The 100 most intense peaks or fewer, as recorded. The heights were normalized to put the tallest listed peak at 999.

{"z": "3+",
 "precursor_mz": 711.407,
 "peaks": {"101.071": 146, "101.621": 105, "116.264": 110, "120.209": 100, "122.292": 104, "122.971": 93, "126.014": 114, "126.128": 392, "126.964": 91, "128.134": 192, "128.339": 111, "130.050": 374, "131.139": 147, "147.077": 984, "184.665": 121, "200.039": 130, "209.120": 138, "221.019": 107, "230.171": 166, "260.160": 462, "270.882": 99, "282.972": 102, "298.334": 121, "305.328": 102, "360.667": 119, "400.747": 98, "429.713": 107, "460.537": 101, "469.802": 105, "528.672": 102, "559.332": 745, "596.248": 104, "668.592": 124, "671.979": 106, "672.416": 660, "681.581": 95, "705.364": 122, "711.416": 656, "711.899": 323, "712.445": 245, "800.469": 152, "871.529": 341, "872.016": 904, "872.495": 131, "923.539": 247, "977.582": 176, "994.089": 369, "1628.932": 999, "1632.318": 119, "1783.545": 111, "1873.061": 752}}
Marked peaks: 147.077 y1 | 260.160 y2 | 559.332 b3 | 672.416 b4 | 800.469 b5 | 1628.932 b10 | 1873.061 b12 | 101.071 Q immonium | 230.171 whole tag | 126.128 tag reporter | 128.134 tag reporter | 131.139 tag reporter
Sequence: (+229.16)-DTILQENLK(+229.16)DIMLQ
Confidence: 90%
Could also be: n/a
Molecular formula: C88[13C]8H164N20[15N]2O29S; Theoretical neutral mass: 2131.1964 Da; Bonds covered: 6 of 13; Protein match: Guanine nucleotide-binding protein subunit alpha-12 (Gna12, P27600); Species: Mus musculus

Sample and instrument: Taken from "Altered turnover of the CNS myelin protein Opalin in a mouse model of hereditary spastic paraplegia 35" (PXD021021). The analysed material came from Mus musculus. Sample conditions: material: brain myelin; mixed conditions: wild type and FA2H knockout at 6, 13 and 17 months. The sample was digested using trypsin. Spectrometer: LTQ Orbitrap Velos. Fragment peaks have been charge-reduced to 1+ wherever their charge could be determined.